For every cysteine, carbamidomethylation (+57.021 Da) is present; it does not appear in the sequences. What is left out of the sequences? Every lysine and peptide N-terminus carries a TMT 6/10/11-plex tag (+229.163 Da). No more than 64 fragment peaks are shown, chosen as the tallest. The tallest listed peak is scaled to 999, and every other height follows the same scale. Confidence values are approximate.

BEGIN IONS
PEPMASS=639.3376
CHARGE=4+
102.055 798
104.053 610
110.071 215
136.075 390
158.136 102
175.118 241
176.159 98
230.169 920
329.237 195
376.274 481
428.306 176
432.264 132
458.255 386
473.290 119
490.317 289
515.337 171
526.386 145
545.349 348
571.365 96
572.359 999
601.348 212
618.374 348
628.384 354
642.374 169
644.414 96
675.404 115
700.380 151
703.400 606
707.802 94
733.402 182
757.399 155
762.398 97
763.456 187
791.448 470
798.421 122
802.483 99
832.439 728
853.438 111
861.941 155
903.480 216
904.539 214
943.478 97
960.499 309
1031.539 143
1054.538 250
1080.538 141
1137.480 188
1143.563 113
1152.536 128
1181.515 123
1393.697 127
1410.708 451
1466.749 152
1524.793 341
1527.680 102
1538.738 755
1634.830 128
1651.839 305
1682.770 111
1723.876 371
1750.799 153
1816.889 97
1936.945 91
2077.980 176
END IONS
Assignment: VVSGMEAGAIGLADIAVDQNK, carrying a calcium ion in place of two protons (+37.947 Da) at an undetermined site 0.90
Assigned peaks:
immonium E 102.055
immonium M 104.053
cleaved tag 230.169
b1 329.237
y1 376.274
b2 428.306
y2-NH3 473.290
y2 490.317
b3 515.337
b4 572.359
y3-NH3 601.348
y3 618.374
a5 675.404
b5 703.400
y4 733.402
y12++ 762.398
b6 832.439
y15-NH3++ 853.438
y15++ 861.941
b7 903.480
b8 960.499
b9 1031.539
y8-NH3 1152.536
y11 1410.708
b14 1538.738
y14-NH3 1634.830
b18 1936.945

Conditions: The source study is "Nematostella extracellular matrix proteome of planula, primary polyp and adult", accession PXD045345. Taxon: Nematostella vectensis. Recorded for this sample: material: decellularized mesoglea (extracellular matrix). Protease: trypsin. The instrument was Q Exactive.